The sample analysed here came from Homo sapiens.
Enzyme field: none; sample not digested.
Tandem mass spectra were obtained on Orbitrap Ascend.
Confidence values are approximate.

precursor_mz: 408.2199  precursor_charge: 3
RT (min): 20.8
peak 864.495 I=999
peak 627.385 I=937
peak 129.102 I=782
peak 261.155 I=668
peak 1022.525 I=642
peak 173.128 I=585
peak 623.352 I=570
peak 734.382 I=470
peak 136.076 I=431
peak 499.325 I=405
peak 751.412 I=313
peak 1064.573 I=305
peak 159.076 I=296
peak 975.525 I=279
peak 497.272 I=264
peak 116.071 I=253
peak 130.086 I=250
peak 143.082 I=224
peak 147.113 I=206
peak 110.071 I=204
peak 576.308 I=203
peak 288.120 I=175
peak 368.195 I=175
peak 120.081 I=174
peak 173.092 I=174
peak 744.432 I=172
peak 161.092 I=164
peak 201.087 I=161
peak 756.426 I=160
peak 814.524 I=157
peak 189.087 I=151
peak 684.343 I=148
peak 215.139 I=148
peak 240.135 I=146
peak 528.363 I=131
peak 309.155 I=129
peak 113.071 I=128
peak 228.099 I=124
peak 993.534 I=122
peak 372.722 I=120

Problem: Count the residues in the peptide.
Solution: Residue count: 11.

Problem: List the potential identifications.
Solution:
  ASAELQGKYQK | 99%

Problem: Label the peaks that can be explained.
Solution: y1-18 (129.10), y1-17 (130.09), imm. Y (136.08), y1 (147.11), b2 (159.08), internal-SAE (288.12), y8(2+) (497.27), y10(2+) (576.31), y5 (623.35), y6-17 (734.38), y6 (751.41), y7 (864.50), y8-18 (975.53), y8 (993.53), y9 (1064.57)

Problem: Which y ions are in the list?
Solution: y1, y5, y6, y7, y8, y9 and y10.

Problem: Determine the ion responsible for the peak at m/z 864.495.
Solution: m/z 864.495 is due to y7, that is, the last 7 residues (LQGKYQK), charge 1+.

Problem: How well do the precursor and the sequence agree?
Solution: Theoretical m/z 408.2191; mass error +2.1 ppm.

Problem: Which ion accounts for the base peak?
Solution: Assignment for m/z 864.495: y7, i.e. the last 7 residues (LQGKYQK), charge 1+.